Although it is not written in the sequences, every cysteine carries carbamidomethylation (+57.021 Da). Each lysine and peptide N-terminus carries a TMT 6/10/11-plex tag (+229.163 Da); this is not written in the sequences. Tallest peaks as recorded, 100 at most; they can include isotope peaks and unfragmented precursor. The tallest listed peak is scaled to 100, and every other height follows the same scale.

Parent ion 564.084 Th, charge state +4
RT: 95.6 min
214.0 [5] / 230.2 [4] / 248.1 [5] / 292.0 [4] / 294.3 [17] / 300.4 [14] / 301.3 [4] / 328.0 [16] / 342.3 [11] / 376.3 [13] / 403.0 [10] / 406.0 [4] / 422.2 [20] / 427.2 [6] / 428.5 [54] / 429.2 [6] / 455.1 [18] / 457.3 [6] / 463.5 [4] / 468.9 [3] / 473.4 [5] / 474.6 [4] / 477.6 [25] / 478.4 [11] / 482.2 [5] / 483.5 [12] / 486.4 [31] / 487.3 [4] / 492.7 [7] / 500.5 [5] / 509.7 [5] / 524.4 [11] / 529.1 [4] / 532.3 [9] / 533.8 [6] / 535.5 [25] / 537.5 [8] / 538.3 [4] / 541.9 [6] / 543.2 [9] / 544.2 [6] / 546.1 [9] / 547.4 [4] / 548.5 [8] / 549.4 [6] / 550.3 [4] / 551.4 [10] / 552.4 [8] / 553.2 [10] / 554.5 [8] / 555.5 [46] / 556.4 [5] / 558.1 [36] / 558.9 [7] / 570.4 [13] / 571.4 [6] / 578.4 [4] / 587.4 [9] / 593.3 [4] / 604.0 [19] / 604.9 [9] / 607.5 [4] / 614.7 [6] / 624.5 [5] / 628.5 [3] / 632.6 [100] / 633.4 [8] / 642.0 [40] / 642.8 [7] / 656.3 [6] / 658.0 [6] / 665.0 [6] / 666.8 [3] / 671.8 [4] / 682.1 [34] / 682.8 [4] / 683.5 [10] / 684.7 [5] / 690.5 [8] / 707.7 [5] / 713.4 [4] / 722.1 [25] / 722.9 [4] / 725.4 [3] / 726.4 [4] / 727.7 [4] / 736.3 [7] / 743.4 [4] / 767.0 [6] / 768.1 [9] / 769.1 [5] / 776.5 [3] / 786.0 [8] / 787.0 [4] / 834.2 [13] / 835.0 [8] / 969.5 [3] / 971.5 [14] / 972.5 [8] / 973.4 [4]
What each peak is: 294.3 -> y3^2; 376.3 -> y1; 457.3 -> b2; 486.4 -> y7^2; 524.4 -> y10^3; 570.4 -> b3; 571.4 -> b3+i; 587.4 -> y3; 642.0 -> b7^2; 683.5 -> b4; 722.1 -> y9^2; 834.2 -> b11^2; 971.5 -> y7; 972.5 -> y7+i
Top hit: NLLIQNKPGDDPNK
Probability: 99%
Share of listed intensity explained: 20%; Backbone bonds with an ion: 7 of 13; Protein's organism: Homo sapiens

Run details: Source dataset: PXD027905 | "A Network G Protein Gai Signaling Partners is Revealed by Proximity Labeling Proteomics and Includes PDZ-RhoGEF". Sample origin: Homo sapiens. enzyme=trypsin. The mass spectrometer used was Orbitrap Fusion, with CID as the fragmentation method. Expect fragment mass errors of up to 0.5 m/z.